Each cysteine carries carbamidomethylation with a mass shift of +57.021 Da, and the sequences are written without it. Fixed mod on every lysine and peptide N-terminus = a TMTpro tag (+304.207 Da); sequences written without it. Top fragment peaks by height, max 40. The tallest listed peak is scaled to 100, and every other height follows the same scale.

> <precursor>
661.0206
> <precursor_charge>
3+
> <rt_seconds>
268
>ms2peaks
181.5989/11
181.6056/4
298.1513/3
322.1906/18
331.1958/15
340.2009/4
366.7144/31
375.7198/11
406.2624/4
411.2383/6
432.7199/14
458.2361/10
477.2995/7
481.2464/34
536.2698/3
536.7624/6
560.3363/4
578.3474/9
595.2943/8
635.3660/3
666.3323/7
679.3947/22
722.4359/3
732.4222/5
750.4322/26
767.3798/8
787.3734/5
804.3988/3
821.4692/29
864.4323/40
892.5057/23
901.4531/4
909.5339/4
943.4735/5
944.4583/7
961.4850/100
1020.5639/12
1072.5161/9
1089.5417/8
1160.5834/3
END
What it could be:
#1 TATTAAAQPPTAHGPER, secure
PTMs: only the fixed ones; Calculated mass: 1980.0349 Da; Share of listed intensity explained: 77%; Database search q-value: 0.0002; From protein: BAG family molecular chaperone regulator 3 (Bag3, Q9JLV1); Observed mass: 1980.040 Da; Specificity: one end was not made by the enzyme
Explained peaks: 961.4850 -> y9+, 864.4323 -> y8+, 481.2464 -> y9++, 821.4692 -> b6+, 750.4322 -> b5+, 892.5057 -> b7+, 679.3947 -> b4+, 432.7199 -> y8++, 1020.5639 -> b8+, 458.2361 -> y4+, 1072.5161 -> y10-NH3+, 578.3474 -> b3+, 767.3798 -> y7+, 595.2943 -> y5+, 1089.5417 -> y10+, 944.4583 -> y9-NH3+, 477.2995 -> b2+, 666.3323 -> y6+, 536.7624 -> y10-NH3++, 943.4735 -> y9-H2O+, 732.4222 -> b5-H2O+, 406.2624 -> b1+, 560.3363 -> b3-H2O+, 298.1513 -> y5++, 536.2698 -> y10-H2O++, 1160.5834 -> y11+, 722.4359 -> a5+

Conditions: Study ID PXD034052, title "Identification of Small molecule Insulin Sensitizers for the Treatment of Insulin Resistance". The sample was taken from Mus musculus. The study develops a luminescence-based high-throughput assay for GLUT4 translocation and identifies a small-molecule insulin sensitizer that acts through Unc119 proteins, independently of PPAR. Proteomics samples were TMTpro 16-plex labelled, pooled and fractionated, so each run holds a mix of conditions. Experimental condition: multiplex: pooled TMTpro-16plex channels of mixed experimental conditions. The peptides result from digestion with trypsin. Acquisition details: instrument Orbitrap Eclipse, fragmentation HCD.